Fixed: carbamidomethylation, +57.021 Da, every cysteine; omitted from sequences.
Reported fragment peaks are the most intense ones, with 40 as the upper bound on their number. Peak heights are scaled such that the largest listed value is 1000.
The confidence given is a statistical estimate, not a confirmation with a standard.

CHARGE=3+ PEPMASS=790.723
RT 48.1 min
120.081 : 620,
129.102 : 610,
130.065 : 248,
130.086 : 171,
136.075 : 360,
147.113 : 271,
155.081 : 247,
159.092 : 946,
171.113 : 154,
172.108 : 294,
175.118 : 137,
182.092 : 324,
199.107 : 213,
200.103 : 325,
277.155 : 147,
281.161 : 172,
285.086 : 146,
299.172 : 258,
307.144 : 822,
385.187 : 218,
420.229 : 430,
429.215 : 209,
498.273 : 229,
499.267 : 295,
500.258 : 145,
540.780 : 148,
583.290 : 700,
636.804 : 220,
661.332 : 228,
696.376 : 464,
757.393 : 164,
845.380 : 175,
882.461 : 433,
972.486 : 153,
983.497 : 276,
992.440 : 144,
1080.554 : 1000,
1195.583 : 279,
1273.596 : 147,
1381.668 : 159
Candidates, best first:
#1 QAVFAKESQWDPTWLYLCK, almost certain, 99%
Modifications: only the fixed ones; Cleavages seen: 12 of 18; Residues the ladder does not order: Q1-A2, F4-Q9
Peak assignments: 120.081 [Imm-F], 129.102 [y1-H2O], 130.086 [y1-NH3], 136.075 [Imm-Y], 147.113 [y1], 159.092 [Imm-W], 171.113 [int(AV)], 172.108 [a2], 182.092 [b2-H2O], 199.107 [int(PT)], 200.103 [b2], 277.155 [int(LY)], 281.161 [b3-H2O], 299.172 [b3], 307.144 [y2], 385.187 [int(PTW)], 420.229 [y3], 429.215 [b4-NH3], 498.273 [int(PTWL)], 499.267 [b5-H2O], 540.780 [y8++], 583.290 [y4], 636.804 [b11-H2O++], 661.332 [int(PTWLY)], 696.376 [y5], 757.393 [b7-NH3], 882.461 [y6], 972.486 [b9-NH3], 983.497 [y7], 1080.554 [y8], 1195.583 [y9], 1273.596 [b11-NH3], 1381.668 [y10]

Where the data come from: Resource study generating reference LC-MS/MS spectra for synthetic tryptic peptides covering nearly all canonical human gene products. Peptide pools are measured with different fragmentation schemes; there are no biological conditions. The sample: run type: standard. These are HCD spectra. The peptides are synthetic standards.